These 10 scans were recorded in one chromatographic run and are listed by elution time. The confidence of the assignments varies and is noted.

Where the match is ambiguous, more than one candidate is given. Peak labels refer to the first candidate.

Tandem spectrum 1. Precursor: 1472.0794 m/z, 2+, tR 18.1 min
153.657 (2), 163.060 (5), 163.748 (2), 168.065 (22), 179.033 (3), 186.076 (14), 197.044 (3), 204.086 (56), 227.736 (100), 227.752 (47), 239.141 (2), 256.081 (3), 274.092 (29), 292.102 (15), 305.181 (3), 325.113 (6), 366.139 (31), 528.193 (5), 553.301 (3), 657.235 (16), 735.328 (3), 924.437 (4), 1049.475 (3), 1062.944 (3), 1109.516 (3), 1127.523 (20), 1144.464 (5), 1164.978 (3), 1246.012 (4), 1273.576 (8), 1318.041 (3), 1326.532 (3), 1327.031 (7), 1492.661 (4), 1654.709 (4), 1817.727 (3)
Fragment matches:
- y3, 305.181
- y5, 553.301
- ox HexNAc-2H2O, 168.065
- ox HexNAc-H2O, 186.076
- ox HexNAc, 204.086
- ox NeuAc-H2O, 274.092
- ox NeuAc, 292.102
- ox HexHexNAc, 366.139
- ox Hex2HexNAc, 528.193
- ox HexHexNAcNeuAc, 657.235
- Y0, 924.437
- Y1, 1127.523
- Y1+Fuc, 1273.576
- Y3, 1492.661
- Y4, 1654.709
Interpretation: EQN[+2018.7084]FTSAK (90%)
Matched intensity: 52%
Order not fixed by the main ion series: E1-N3, F4-T5, S6-K8

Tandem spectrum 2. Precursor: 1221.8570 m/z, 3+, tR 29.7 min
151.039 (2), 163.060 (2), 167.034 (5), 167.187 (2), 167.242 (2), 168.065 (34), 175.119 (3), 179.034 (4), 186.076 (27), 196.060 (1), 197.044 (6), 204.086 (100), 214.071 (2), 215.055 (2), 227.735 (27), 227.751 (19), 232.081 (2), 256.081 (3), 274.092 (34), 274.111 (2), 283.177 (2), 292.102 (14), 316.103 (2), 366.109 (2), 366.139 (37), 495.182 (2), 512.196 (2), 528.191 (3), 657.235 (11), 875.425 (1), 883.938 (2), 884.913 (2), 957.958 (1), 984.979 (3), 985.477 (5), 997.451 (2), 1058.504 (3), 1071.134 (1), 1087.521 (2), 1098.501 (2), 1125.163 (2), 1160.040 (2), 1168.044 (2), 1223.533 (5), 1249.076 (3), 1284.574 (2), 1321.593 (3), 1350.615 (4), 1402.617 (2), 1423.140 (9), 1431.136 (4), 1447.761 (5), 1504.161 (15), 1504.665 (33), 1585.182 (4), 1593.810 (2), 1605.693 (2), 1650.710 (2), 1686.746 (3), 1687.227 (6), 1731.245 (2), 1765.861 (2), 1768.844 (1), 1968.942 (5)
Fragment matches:
- y1, 175.119
- y8, 997.451
- y9, 1098.501
- ox HexNAc-2H2O, 168.065
- ox HexNAc-H2O, 186.076
- ox HexNAc, 204.086
- ox NeuAc-H2O, 274.092
- ox NeuAc, 292.102
- ox HexHexNAc, 366.139
- ox HexHexNAcFuc, 512.196
- ox Hex2HexNAc, 528.191
- ox HexHexNAcNeuAc, 657.235
- Y1++, 984.979
- Y0, 1765.861
- Y1, 1968.942
- int PGK, 283.177
- Y1++ iso1, 985.477
Interpretation: ISPGKN[+1897.6821]ATGMEVGWYR (90%)
Matched intensity: 57%
Order not fixed by the main ion series: I1-A7, G9-Y15

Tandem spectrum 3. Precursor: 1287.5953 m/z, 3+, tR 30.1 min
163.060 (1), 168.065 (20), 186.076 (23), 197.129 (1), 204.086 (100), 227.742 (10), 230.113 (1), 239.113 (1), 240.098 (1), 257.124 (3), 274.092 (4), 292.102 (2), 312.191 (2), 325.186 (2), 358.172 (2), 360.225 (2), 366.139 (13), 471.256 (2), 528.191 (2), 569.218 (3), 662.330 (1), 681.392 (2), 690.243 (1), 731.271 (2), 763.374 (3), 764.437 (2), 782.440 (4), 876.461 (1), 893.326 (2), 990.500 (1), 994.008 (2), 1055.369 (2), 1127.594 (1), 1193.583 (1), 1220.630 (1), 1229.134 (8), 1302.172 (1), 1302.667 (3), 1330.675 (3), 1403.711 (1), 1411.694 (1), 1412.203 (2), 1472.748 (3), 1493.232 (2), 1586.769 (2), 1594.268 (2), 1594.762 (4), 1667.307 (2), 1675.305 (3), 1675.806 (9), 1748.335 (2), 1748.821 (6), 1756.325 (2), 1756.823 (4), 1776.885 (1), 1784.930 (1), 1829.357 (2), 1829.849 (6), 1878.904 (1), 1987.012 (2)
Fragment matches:
- y5, 662.330
- y6, 763.374
- y7, 876.461
- y8, 990.500
- y13, 1472.748
- b4, 471.256
- b6, 681.392
- b7, 782.440
- b2-H2O, 197.129
- b3-H2O, 325.186
- b7-H2O, 764.437
- ox HexNAc-2H2O, 168.065
- ox HexNAc-H2O, 186.076
- ox HexNAc, 204.086
- ox HexHexNAc, 366.139
- ox Hex2HexNAc, 528.191
- Y0++, 1127.594
- Y1++, 1229.134
- Y1+Fuc++, 1302.172
- Y2++, 1330.675
- Y2+Fuc++, 1403.711
- Y3++, 1411.694
- int TQ, 230.113
- int QQ, 257.124
- int PLT, 312.191
- int TQQ, 358.172
- Y1+Fuc++ iso1, 1302.667
- Y3++ iso1, 1412.203
Interpretation: ITQQPLTPASQVNLTC[+57.0215]QVQK with an N-glycan of about 1607 Da, composition not settled (90%)

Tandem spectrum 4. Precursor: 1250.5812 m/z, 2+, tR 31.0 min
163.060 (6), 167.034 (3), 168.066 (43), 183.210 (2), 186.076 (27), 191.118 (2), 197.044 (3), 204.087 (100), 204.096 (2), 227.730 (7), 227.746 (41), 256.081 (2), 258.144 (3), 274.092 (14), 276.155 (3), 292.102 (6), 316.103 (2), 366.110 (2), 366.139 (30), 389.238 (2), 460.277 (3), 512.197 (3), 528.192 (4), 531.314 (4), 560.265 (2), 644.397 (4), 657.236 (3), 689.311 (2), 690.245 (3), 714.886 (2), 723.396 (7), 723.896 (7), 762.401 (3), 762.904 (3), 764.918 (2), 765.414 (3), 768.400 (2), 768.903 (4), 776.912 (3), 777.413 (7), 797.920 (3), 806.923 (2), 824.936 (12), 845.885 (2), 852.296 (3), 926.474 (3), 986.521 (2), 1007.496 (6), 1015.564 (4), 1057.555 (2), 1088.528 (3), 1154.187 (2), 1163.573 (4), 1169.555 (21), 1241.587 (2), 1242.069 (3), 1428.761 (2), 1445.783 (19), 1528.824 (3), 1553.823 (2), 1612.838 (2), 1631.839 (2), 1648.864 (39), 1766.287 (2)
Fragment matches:
- y2, 276.155
- y3, 389.238
- y4, 460.277
- y5, 531.314
- y6, 644.397
- y9, 1015.564
- b5, 560.265
- b6, 689.311
- b9, 986.521
- b10, 1057.555
- y2-H2O, 258.144
- ox HexNAc-2H2O, 168.066
- ox HexNAc-H2O, 186.076
- ox HexNAc, 204.087
- ox HexHexNAc, 366.139
- ox Hex2HexNAc, 528.192
- Y0++, 723.396
- Y1++, 824.936
- Y2++, 926.474
- Y3++, 1007.496
- Y4++, 1088.528
- Y5++, 1169.555
- Y0, 1445.783
- Y1, 1648.864
- Y0++ iso1, 723.896
Interpretation: NSTKEEILAALEK with an N-glycan of about 1054 Da, composition not settled (90%)

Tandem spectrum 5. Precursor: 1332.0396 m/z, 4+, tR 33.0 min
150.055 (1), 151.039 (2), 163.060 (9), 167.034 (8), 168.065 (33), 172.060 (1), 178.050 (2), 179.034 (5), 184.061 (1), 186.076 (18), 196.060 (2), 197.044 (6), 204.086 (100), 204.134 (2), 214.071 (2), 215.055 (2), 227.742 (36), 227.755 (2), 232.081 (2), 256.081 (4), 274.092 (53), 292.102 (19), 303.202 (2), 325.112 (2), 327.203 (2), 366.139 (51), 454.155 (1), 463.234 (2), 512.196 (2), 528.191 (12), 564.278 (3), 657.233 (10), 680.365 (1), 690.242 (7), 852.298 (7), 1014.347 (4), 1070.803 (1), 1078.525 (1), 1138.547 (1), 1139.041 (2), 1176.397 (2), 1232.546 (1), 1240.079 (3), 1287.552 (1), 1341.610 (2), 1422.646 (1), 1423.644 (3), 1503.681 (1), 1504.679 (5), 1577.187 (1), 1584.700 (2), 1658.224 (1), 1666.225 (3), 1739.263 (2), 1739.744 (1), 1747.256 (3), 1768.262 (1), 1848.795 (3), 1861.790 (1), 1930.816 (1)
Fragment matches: no ion series assigned
Interpretation: none found

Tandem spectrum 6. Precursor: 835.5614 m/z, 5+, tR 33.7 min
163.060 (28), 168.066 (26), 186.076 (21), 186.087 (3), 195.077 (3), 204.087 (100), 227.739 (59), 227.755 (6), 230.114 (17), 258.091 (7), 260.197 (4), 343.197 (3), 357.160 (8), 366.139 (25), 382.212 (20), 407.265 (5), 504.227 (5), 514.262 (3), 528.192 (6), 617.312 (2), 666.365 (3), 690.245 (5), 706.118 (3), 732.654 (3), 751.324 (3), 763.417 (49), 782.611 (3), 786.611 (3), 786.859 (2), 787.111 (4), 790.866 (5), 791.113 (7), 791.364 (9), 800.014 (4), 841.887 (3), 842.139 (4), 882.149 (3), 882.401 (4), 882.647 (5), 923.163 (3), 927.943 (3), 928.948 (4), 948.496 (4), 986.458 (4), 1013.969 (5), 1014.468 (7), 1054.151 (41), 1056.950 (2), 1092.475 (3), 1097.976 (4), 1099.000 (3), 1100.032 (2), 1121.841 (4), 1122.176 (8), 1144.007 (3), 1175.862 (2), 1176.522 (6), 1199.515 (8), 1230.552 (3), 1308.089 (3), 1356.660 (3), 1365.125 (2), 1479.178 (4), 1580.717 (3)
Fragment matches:
- y2, 260.197
- y3, 407.265
- y5, 666.365
- y6, 763.417
- y6++, 382.212
- y8, 948.496
- y12, 1356.660
- y16++, 927.943
- y18++, 1013.969
- y24++, 1308.089
- b2, 230.114
- b3, 343.197
- b5, 514.262
- b21++, 1097.976
- ox HexNAc-2H2O, 168.066
- ox HexNAc-H2O, 186.076
- ox HexNAc, 204.087
- ox HexHexNAc, 366.139
- ox Hex2HexNAc, 528.192
- Y1++++, 790.866
- Y3++++, 882.149
- Y0+++, 986.458
- Y1+++, 1054.151
- Y2+++, 1121.841
- Y3+++, 1175.862
- Y0++, 1479.178
- Y1++, 1580.717
- int GQ, 186.087
- int PC[+57.0215], 258.091
- int PC[+57.0215]V, 357.160
- int PC[+57.0215]VF, 504.227
- int PC[+57.0215]VFI, 617.312
- Y1++++ iso1, 791.113
- Y1++++ iso2, 791.364
- Y3++++ iso1, 882.401
- Y3++++ iso2, 882.647
- y18++ iso1, 1014.468
- Y2+++ iso1, 1122.176
Interpretation: TQLGN[+1216.4229]C[+57.0215]SGIGDPTHYGYSTGQPC[+57.0215]VFIK (90%)
Matched intensity: 72%
Order not fixed by the main ion series: T1-Q2, G4-N5, C6-I9, G10-D11, P12-Y15, G16-T19, G20-Q21, C23-V24, I26-K27

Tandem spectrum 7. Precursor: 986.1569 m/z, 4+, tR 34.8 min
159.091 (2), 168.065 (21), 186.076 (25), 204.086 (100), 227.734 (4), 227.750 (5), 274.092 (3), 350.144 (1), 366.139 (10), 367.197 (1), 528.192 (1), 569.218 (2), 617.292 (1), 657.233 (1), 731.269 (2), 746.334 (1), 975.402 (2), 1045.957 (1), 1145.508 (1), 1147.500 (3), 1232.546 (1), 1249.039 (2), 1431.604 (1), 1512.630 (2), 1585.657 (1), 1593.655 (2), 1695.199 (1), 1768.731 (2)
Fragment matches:
- y3, 367.197
- y5, 617.292
- y6, 746.334
- y8, 975.402
- y10, 1145.508
- y11, 1232.546
- ox HexNAc-2H2O, 168.065
- ox HexNAc-H2O, 186.076
- ox HexNAc, 204.086
- ox HexHexNAc, 366.139
- ox Hex2HexNAc, 528.192
- Y0++, 1045.957
- Y1++, 1147.500
- Y2++, 1249.039
- immonium W, 159.091
Interpretation: LDWLGNC[+57.0215]SGLNDESYGYK with an N-glycan of about 1851 Da, composition not settled (90%)

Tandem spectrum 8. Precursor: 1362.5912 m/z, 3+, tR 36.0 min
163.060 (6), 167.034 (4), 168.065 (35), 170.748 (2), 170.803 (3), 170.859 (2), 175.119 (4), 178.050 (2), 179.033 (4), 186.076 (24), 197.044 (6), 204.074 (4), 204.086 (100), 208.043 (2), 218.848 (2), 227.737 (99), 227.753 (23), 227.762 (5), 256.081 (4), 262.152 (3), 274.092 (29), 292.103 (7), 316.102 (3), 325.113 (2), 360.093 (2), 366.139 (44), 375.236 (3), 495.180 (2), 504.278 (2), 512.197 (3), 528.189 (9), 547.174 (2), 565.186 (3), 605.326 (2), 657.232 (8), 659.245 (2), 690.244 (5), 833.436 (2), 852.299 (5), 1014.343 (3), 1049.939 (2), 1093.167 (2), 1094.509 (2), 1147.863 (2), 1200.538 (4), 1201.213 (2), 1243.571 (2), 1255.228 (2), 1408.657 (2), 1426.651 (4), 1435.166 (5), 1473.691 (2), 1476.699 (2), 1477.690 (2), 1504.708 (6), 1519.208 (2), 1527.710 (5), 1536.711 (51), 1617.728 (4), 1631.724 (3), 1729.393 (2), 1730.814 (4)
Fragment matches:
- y1, 175.119
- y2, 262.152
- y3, 375.236
- y4, 504.278
- y5, 605.326
- y7, 833.436
- y9, 1094.509
- y13, 1527.710
- b12, 1243.571
- ox HexNAc-2H2O, 168.065
- ox HexNAc-H2O, 186.076
- ox HexNAc, 204.086
- ox HexHexNAc, 366.139
- ox Hex2HexNAc, 528.189
- Y4+++, 1200.538
- Y0++, 1435.166
- Y1++, 1536.711
Interpretation: GIASLTM[+15.9949]DTHEAVVGNYTC[+57.0215]EVTELSR with an N-glycan of about 1216 Da, composition not settled (90%)

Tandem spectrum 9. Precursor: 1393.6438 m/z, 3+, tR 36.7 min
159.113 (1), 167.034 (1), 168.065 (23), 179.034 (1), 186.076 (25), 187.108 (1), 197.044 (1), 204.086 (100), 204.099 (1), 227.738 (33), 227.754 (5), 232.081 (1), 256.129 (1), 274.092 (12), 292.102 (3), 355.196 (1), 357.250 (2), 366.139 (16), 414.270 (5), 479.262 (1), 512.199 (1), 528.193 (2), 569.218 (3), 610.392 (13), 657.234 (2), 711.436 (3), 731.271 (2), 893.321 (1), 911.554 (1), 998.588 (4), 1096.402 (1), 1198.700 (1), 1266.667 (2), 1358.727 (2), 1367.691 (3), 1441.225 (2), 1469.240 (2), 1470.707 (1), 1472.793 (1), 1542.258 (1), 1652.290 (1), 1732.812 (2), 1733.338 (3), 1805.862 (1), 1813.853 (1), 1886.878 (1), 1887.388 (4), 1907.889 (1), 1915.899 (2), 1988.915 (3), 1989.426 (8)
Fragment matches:
- y3, 357.250
- y4, 414.270
- y6, 610.392
- y7, 711.436
- y9, 911.554
- y10, 998.588
- y12, 1198.700
- y13, 1358.727
- b2, 187.108
- b3-H2O, 256.129
- b4-H2O, 355.196
- a2, 159.113
- ox HexNAc-2H2O, 168.065
- ox HexNAc-H2O, 186.076
- ox HexNAc, 204.086
- ox HexHexNAc, 366.139
- ox HexHexNAcFuc, 512.199
- ox Hex2HexNAc, 528.193
- Y1++, 1367.691
- Y2++, 1469.240
- Y2+Fuc++, 1542.258
Interpretation: SVSVAAGDSATLNC[+57.0215]TVSSLTPVGPIK carrying about 1648 Da of N-glycan of unsettled composition (90%)

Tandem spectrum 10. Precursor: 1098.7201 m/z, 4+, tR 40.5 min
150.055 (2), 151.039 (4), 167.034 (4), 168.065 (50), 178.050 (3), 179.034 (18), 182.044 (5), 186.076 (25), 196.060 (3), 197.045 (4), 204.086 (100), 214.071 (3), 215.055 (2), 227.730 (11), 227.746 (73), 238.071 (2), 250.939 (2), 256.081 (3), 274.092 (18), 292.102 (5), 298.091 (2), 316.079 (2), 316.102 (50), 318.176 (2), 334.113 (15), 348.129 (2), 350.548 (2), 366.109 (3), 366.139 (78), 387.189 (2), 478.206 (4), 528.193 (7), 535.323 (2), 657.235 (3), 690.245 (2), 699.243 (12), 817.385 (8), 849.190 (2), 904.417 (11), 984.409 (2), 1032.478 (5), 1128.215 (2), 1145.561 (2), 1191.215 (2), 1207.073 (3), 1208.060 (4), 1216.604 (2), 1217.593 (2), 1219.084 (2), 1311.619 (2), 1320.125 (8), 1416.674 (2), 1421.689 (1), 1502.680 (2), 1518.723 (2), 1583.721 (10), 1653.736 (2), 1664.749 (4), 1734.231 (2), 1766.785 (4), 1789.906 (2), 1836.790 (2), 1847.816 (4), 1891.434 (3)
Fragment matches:
- y3, 318.176
- y4, 478.206
- y7, 817.385
- y8, 904.417
- y9, 1032.478
- y10, 1145.561
- y11, 1216.604
- y13, 1416.674
- b4, 387.189
- ox HexNAc-2H2O, 168.065
- ox HexNAc-H2O, 186.076
- ox HexNAc, 204.086
- ox NeuAc-H2O, 274.092
- ox NeuAc, 292.102
- ox HexHexNAc, 366.139
- ox Hex2HexNAc, 528.193
- ox HexHexNAcNeuAc, 657.235
- Y1++, 1320.125
- Y3++, 1502.680
- Y4++, 1583.721
- Y5++, 1664.749
Interpretation: SLGEVN[+1954.7036]FTATAEALQSPELC[+57.0215]GNK isolated at M+1 (90%)
Matched intensity: 56%
Order not fixed by the main ion series: S1-E4, V5-T10, A11-E12, P17-L19, G21-K23

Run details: For digestion, trypsin was used. The fragments were produced by HCD.